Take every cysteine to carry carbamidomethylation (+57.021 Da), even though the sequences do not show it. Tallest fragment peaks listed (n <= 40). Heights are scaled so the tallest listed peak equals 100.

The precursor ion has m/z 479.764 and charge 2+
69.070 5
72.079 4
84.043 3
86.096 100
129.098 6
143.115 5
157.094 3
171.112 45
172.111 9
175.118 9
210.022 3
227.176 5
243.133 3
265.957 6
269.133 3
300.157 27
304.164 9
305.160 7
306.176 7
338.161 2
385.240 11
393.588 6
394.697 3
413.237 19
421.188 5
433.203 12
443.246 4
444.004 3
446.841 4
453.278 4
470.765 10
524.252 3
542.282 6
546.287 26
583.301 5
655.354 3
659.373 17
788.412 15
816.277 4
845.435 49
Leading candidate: IGELLEER
Est. probability: 99%
Also possible: n/a
PTMs: none
Theoretical neutral mass: 957.5131 Da
Bond coverage: 7 of 7
Measured neutral mass: 957.513 Da
Residues whose order the peaks leave open: none
Peak identities:
- 84.04: immonium E-H2O
- 86.10: immonium L/I
- 171.11: b2+
- 175.12: y1+
- 227.18: int. LL
- 243.13: int. EL
- 300.16: b3+
- 304.16: y2+
- 385.24: a4+
- 413.24: b4+
- 433.20: y3+
- 470.77: precursor-H2O++
- 546.29: y4+
- 655.35: b6+
- 659.37: y5+
- 788.41: y6+
- 845.44: y7+

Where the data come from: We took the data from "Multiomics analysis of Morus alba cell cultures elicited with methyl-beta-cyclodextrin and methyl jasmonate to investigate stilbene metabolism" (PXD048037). Sample species: Morus alba. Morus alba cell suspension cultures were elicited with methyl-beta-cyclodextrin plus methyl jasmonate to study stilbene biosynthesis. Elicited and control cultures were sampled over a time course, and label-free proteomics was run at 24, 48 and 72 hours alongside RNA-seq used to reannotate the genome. Experimental condition: material: suspension culture cells; extract: total protein, phenol extraction, tryptic digest. Protein cleavage by trypsin. Data were collected with CID fragmentation on 6550 iFunnel Q-TOF LC/MS.